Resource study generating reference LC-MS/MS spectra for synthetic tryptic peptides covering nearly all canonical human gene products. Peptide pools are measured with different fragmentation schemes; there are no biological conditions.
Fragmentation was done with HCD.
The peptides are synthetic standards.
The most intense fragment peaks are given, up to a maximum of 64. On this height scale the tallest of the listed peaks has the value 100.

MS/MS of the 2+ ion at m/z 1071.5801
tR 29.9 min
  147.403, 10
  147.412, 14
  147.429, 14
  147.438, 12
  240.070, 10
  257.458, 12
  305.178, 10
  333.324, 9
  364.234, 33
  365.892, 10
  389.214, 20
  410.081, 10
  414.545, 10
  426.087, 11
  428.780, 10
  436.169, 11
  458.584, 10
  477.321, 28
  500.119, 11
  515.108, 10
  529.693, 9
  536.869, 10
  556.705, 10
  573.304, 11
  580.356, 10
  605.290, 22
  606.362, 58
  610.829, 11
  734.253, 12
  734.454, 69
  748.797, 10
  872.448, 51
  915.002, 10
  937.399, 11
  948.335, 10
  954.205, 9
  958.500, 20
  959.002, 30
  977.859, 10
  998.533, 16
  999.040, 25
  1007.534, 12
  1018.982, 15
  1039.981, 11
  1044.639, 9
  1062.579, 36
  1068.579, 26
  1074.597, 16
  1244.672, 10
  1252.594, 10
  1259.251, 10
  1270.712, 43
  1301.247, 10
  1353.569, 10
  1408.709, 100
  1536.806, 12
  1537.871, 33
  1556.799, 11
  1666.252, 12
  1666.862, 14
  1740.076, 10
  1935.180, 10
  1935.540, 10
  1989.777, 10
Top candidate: LLHLEKPNEPVPAVSEGGQK, 0.99
Formula: C95H156N26O30
Precursor mass error: -1.1 ppm
Matched intensity: 56%
Fragment assignments:
y4: 389.214
y6: 605.290
y9: 872.448
y11: 1068.579
y14: 1408.709
y15: 1536.806
y18^2: 958.500
b3: 364.234
b4: 477.321
b5: 606.362
b6: 734.454
b9: 1074.597
b11: 1270.712
b14: 1537.871
b19^2: 998.533
parent-H2O^2: 1062.579
y18^2 M+1: 959.002
b19^2 M+1: 999.040